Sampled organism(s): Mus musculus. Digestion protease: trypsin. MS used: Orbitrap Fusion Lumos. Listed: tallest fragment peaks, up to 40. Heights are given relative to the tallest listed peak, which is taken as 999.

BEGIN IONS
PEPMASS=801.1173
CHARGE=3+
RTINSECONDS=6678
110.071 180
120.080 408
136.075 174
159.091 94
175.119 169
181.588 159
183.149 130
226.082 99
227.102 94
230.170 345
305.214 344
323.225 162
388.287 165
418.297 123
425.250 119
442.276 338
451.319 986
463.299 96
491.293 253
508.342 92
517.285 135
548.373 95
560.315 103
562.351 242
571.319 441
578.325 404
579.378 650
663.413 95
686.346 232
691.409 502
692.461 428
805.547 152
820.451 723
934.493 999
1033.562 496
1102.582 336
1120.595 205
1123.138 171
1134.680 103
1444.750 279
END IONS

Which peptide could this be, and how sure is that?
(+304.21)-WSIENVSFGSGGALLQK(+304.21) (near certain, 99%)

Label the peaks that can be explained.
  120.08 F immonium
  159.09 W immonium
  305.21 cleaved tag
  451.32 y1
  463.30 a1
  491.29 b1
  560.32 b2-H2O
  562.35 y2-NH3
  578.33 b2
  579.38 y2
  663.41 a3
  691.41 b3
  692.46 y3
  805.55 y4
  820.45 b4
  934.49 b5
  1033.56 b6
  1102.58 b7-H2O
  1120.60 b7
  1134.68 y9

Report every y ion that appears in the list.
y1, y2, y3, y4 and y9.

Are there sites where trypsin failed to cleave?
Missed sites: 0.

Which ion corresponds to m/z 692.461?
The ion y3 accounts for m/z 692.461: the last 3 residues (LQK), charge 1+.